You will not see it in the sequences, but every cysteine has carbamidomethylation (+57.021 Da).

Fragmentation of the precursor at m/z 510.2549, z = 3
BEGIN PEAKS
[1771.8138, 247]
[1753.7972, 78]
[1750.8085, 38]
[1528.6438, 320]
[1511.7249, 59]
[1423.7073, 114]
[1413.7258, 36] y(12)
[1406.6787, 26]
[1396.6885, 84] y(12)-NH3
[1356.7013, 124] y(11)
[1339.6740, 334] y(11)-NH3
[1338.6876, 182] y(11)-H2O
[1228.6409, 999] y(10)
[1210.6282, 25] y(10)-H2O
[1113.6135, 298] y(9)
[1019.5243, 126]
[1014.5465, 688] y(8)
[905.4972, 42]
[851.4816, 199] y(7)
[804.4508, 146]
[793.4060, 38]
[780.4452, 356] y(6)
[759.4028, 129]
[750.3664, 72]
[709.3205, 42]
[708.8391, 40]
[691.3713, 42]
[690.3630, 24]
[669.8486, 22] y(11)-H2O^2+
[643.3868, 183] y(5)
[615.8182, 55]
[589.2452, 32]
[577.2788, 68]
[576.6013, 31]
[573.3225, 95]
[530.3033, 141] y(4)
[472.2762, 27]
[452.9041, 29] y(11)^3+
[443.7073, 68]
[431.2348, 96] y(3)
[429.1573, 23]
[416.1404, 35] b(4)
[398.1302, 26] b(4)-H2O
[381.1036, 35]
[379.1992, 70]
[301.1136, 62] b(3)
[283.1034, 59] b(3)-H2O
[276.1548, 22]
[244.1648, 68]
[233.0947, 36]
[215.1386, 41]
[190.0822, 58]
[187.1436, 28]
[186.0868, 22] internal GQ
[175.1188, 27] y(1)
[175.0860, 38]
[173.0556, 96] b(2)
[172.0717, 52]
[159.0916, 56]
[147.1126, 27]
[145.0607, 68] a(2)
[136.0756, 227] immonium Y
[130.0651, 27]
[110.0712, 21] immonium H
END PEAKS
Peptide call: DGQDVYAHLVQQR (prob. 99%)
PTMs: none | Formula: C65H101N21O22 | Mass error: -0.1 ppm | Matched intensity: 64% | Bond coverage: 11 of 12 | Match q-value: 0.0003 | Source protein: Antigen peptide transporter 2 (Tap2, P36371) | Residues: 687-699 | Precursor neutral mass: 1527.743 Da | Order not shown by the fragments: none

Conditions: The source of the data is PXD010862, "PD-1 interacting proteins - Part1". Source species: Mus musculus. Sample conditions: material: CD4+ effector T cells; extract: Strep-Tactin affinity purification of PD-1 complexes. Protease: trypsin. Spectra were acquired on Orbitrap Fusion Lumos. Note that fragments of known charge are reported as if singly charged.